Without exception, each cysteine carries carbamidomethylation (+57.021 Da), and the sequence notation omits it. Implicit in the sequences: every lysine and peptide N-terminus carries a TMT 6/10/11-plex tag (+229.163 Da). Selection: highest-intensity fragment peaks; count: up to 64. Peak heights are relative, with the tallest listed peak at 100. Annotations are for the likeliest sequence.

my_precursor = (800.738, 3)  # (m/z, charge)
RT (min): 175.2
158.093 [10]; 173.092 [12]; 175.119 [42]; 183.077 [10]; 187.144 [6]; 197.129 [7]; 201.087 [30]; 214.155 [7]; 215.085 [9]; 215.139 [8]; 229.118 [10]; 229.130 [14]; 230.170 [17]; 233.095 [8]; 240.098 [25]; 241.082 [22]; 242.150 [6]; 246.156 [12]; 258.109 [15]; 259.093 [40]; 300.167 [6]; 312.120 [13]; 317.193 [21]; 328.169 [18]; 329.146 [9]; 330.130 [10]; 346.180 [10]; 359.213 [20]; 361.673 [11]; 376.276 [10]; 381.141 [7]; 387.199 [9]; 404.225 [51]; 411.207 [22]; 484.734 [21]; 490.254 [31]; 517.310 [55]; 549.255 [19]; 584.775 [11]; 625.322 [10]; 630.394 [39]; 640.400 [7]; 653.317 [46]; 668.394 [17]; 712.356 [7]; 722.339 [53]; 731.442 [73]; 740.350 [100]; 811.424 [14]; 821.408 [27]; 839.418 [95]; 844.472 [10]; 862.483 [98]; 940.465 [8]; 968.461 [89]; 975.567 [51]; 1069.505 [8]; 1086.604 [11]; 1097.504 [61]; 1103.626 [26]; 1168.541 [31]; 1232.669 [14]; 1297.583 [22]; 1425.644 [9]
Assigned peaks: 158.09 = y(1)-NH3; 173.09 = int EA-CO; 175.12 = y(1); 183.08 = int EA-H2O; 187.14 = int TL-CO; 197.13 = int TL-H2O; 201.09 = int EA; 214.16 = int QL-CO; 215.09 = int MT-H2O; 215.14 = int TL; 229.12 = int VE; 229.13 = y(2)-NH3; 230.17 = whole tag; 233.10 = int MT; 240.10 = int EQ-H2O; 241.08 = int EE-H2O; 242.15 = int QL; 246.16 = y(2); 258.11 = int EQ; 259.09 = int EE; 300.17 = y(3)-NH3; 312.12 = int EEA-H2O; 317.19 = y(3); 328.17 = int LMT-H2O; 329.15 = int AEQ; 330.13 = int EEA; 346.18 = int LMT; 359.21 = b(1); 387.20 = y(4)-NH3; 404.23 = y(4); 490.25 = b(2); 517.31 = y(5); 625.32 = a(3); 630.39 = y(6); 653.32 = b(3); 712.36 = a(4); 722.34 = b(4)-H2O; 731.44 = y(7); 740.35 = b(4); 811.42 = a(5); 821.41 = b(5)-H2O; 839.42 = b(5); 844.47 = y(8)-H2O; 862.48 = y(8); 940.47 = a(6); 968.46 = b(6); 975.57 = y(9); 1069.51 = a(7); 1086.60 = y(10)-NH3; 1097.50 = b(7); 1103.63 = y(10); 1168.54 = b(8); 1232.67 = y(11); 1297.58 = b(9); 1425.64 = b(10)
Leading candidate: EMYSVEEAEQLMTLISAAR (prob. 0.99)
Modified residues: only the fixed ones; Share of listed intensity explained: 92%; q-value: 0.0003; Neutral mass: 2399.192 Da

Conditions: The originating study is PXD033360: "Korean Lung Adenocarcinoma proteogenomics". This sample is of Homo sapiens origin. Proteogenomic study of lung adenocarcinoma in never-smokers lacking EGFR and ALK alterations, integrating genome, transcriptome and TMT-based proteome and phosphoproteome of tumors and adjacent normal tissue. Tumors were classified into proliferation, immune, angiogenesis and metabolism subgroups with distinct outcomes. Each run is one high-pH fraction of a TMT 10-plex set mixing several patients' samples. Recorded for this sample: material: lung tissue; clinical group: never-smoker lung adenocarcinoma without EGFR or ALK alteration; extract: tryptic peptides, high-pH reversed-phase fraction, global proteome; fraction: 10. The protein sample was treated with trypsin for digestion. Tandem mass spectra were obtained on Q Exactive by means of HCD fragmentation.